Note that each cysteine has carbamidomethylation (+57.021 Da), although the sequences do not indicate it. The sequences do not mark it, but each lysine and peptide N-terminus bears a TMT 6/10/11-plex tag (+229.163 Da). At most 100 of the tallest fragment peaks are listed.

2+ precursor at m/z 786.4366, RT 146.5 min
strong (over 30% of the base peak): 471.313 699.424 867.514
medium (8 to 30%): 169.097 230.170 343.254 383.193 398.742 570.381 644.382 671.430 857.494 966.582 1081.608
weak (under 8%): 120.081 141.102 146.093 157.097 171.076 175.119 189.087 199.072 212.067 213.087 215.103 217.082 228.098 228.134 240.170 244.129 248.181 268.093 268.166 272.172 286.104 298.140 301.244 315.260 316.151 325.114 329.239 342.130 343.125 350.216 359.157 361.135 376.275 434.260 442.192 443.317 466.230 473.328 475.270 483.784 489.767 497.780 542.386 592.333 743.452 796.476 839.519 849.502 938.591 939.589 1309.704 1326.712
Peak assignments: 343.254 -> b_1, 471.313 -> b_2, 570.381 -> b_3, 699.424 -> b_4, 796.476 -> b_5, 867.514 -> b_6, 966.582 -> b_7, 1081.608 -> b_8, 1326.712 -> b_11, 228.134 -> y_2-H2O, 849.502 -> b_6-H2O, 315.260 -> a_1, 443.317 -> a_2, 542.386 -> a_3, 671.430 -> a_4, 839.519 -> a_6, 938.591 -> a_7, 141.102 -> int. PA-CO, 157.097 -> int. GV, 169.097 -> int. PA, 171.076 -> int. TS-H2O, 189.087 -> int. TS, 199.072 -> int. DT-H2O, 215.103 -> int. VD, 217.082 -> int. DT, 244.129 -> int. SGV, 268.166 -> int. PAV, 298.140 -> int. EPA, 316.151 -> int. VDT, 361.135 -> int. DTSG, 383.193 -> int. PAVD, 230.170 -> intact tag, 939.589 -> a_7 isotope
Sequences that fit:
1. LQVEPAVDTSGVQ (confidence 90%)
Modified residues: only the fixed ones | Formula: C65[13C]4H115N16[15N]O24 | Error: +11.5 ppm | Protein's organism: Homo sapiens | Observed mass: 1570.859 Da | Stretches of unproven order: T9-G11, V12-Q13

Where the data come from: The analysed material came from Homo sapiens. Sample conditions: material: lung tissue; clinical group: never-smoker lung adenocarcinoma without EGFR or ALK alteration; extract: tryptic peptides, high-pH reversed-phase fraction, global proteome; fraction: 13. Proteins were proteolysed with trypsin. The mass spectrometer used was Q Exactive, with HCD as the fragmentation method.